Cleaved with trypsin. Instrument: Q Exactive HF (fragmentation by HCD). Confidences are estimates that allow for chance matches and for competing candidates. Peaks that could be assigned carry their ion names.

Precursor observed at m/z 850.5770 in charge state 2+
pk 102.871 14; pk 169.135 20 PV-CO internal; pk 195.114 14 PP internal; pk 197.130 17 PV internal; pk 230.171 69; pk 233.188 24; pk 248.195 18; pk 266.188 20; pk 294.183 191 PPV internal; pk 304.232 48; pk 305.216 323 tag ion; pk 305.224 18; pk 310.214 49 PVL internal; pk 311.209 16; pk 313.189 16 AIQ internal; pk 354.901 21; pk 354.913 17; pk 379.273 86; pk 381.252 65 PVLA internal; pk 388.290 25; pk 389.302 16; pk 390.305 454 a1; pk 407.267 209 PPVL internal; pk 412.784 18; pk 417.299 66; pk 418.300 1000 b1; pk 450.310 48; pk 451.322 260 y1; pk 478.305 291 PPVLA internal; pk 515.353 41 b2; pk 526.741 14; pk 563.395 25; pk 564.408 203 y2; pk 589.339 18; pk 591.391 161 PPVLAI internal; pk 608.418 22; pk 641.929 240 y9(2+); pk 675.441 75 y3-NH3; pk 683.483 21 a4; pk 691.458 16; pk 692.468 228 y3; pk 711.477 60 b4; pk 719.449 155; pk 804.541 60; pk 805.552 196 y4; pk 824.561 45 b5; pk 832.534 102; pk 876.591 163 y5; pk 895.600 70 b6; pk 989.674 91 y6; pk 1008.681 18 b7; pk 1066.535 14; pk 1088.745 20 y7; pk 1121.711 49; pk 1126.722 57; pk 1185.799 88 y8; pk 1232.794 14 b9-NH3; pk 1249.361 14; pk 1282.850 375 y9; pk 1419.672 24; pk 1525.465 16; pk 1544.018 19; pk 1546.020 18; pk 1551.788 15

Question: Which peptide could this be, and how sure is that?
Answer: [+304.2071]-LPPVLAIQLK[+304.2071] [firm, 99%]

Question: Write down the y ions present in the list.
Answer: y1, y2, y3, y4, y5, y6, y7, y8 and y9.

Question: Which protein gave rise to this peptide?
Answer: Ubiquitin carboxyl-terminal hydrolase 9X (Usp9x, P70398), residues 1789 to 1798.

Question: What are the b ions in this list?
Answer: b1, b2, b4, b5, b6 and b7.